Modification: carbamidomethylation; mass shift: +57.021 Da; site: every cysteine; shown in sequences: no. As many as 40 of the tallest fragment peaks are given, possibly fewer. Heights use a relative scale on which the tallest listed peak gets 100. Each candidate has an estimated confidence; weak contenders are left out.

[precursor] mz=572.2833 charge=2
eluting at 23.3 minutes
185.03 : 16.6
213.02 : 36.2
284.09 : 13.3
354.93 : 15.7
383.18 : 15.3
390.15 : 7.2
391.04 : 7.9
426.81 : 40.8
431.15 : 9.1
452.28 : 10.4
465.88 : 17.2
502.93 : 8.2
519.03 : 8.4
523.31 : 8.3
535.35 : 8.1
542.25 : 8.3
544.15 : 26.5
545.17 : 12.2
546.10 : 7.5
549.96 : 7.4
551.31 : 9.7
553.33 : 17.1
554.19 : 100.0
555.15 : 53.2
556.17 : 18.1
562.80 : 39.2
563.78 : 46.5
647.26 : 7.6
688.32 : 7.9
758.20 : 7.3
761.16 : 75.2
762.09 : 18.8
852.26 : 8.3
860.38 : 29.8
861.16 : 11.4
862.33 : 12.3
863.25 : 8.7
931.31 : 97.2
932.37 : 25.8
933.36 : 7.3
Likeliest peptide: VLAVNQENEQ
Probability: 95%
Modifications: none
Calculated monoisotopic mass: 1142.5568 Da
Precursor mass error: -4.1 ppm
Backbone bonds with an ion: 6 of 9
Neutral mass: 1142.552 Da
Residues the ladder does not order: V1-L2, N8-Q10
Ion assignments: 185.03 a2, 213.02 b2, 284.09 b3, 383.18 b4, 390.15 y3, 519.03 y4, 562.80 precursor-18^2, 647.26 y5, 761.16 y6, 762.09 y6 iso1, 860.38 y7, 931.31 y8, 932.37 y8 iso1

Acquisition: The digesting enzyme was trypsin. Dissociation method: CID. Fragments were measured at unit resolution, so match them within 0.5 m/z.